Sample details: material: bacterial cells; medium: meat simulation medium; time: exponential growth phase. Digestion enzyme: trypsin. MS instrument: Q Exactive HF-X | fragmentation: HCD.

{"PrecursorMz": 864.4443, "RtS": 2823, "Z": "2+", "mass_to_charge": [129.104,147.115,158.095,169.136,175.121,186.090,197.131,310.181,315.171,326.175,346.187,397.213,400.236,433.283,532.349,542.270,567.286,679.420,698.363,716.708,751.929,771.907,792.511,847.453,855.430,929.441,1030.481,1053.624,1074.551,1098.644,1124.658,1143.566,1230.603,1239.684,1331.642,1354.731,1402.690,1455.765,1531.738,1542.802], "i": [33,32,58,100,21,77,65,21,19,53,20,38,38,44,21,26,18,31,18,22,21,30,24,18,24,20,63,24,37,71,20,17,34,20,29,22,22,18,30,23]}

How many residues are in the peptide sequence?
Its length is 16 residues.

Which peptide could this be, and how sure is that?
NASTDDANFLFVGTKK
Reliability: 99%

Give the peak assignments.
| m/z | ion |
|---|---|
| 186.09 | b2 |
| 158.10 | a2 |
| 433.28 | y4 |
| 129.10 | y1-18 |
| 147.12 | y1 |
| 679.42 | y6 |
| 771.91 | y14^2+ |
| 1053.62 | y9 |
| 855.43 | precursor-18^2+ |
| 792.51 | y7 |
| 1542.80 | y14 |
| 1354.73 | y12 |
| 532.35 | y5 |
| 1124.66 | y10 |
| 1239.68 | y11 |
| 1455.77 | y13 |

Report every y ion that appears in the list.
y1, y4, y5, y6, y7, y9, y10, y11, y12, y13 and y14.

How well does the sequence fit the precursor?
Error in ppm: +12.4 (calculated m/z 864.4336).

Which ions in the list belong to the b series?
b2.

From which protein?
Small ribosomal subunit protein uS2 (rpsB, A0ABS7V4V1, Leuconostoc gelidum), residues 59 to 74; it is shared, with other genes numbering 1.